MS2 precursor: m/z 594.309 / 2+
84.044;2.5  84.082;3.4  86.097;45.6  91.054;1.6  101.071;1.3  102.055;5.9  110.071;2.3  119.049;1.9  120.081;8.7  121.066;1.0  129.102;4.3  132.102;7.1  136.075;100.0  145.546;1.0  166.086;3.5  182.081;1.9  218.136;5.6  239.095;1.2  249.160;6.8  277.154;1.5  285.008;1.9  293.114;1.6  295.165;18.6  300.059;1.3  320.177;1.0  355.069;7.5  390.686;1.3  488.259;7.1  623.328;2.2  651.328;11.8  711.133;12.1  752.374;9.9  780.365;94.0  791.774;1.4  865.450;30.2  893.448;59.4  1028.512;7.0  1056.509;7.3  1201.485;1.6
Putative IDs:
#1 RYPAYELYL (99%)
Mods: none; Chemical formula: C58H82N12O15; Monoisotopic mass: 1186.6023 Da; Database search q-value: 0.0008
Peak identities:
84.044	imm. E-H2O
86.097	imm. L/I
102.055	imm. E
132.102	y1
136.075	imm. Y
277.154	y2-H2O
293.114	int YE
295.165	y2
320.177	b2
390.686	b6++
488.259	b4
623.328	a5
651.328	b5
752.374	a6
780.365	b6
865.450	a7
893.448	b7
1028.512	a8
1056.509	b8

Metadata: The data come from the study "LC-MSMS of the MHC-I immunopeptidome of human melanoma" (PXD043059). Sample species: Homo sapiens. Peptides analyzed as is, no protease digest. The mass spectrometer was orbitrap.